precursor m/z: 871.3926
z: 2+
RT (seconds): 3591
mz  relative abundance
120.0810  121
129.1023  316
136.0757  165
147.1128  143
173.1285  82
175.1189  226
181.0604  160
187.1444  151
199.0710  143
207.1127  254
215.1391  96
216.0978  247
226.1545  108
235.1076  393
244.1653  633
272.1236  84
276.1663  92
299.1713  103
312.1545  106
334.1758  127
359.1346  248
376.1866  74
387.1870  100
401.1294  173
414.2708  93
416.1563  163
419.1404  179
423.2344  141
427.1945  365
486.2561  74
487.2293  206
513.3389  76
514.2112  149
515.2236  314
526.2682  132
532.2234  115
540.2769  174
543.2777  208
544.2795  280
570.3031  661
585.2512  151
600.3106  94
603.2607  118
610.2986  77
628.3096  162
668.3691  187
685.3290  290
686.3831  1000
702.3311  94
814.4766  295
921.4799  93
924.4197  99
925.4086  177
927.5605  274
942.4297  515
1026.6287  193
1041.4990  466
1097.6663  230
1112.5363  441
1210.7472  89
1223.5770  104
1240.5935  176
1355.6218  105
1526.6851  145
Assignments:
y1 175.12
y2 276.17
y3 423.23
y4 570.30
y5 685.33
y7 942.43
y8 1041.50
y9 1112.54
y10 1240.59
y11 1355.62
y13 1526.69
b2 216.10
y7-H2O 924.42
y7-NH3 925.41
y10-NH3 1223.58
b2-NH3 199.07
int(QAV) 299.17
imm. F 120.08
Rank 1: SQGNDQAVQEDFFTR, probability 99%
Monoisotopic mass: 1740.7703 Da
Error: +0.2 ppm
Bonds covered: 11 of 14
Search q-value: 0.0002
Protein match: Eukaryotic translation initiation factor 3 subunit C (NIP1, P32497)
Protein's organism: Saccharomyces cerevisiae
Observed mass: 1740.771 Da
Termini: one end was not made by the enzyme

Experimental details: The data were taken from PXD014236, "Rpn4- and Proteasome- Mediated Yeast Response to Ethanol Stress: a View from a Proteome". Species: Saccharomyces cerevisiae. The sample: medium: YPD. Digestion enzyme: trypsin. Acquired on Q Exactive HF.